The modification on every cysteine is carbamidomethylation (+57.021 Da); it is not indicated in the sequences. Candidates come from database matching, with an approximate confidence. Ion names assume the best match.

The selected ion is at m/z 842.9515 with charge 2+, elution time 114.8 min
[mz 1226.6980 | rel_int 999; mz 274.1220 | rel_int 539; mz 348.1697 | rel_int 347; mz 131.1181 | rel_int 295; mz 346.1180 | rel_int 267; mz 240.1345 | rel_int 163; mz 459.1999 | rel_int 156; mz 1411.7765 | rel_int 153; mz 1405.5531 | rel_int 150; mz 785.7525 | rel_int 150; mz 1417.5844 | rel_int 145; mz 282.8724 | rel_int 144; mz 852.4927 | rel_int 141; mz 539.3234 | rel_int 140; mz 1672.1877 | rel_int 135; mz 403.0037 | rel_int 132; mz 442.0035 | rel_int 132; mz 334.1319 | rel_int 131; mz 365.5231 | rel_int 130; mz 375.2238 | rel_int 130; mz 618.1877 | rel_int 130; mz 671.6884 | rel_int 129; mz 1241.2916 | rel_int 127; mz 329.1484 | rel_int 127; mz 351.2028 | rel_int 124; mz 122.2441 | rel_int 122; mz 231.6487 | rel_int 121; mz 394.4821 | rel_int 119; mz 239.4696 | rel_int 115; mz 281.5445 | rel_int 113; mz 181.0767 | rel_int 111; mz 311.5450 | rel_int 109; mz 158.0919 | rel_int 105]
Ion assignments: y3 +LDK (375.2238), y12 (1226.6980), y14 +GQ (1411.7765), b2 +LC (274.1220), b4 +GQ (459.1999), int. CGQ (346.1180)
Peptide matches:
1. LCGQPGLTVALAELDK 0.60

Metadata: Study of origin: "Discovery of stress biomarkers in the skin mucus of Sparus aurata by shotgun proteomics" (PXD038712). Species: Sparus aurata. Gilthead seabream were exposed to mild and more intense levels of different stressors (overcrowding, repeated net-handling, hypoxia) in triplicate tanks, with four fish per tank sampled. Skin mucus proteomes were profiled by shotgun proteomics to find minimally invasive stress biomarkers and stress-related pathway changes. Sample details: material: skin mucus; treatment: hypoxia. Cleavage enzyme: trypsin. MS used: Q Exactive.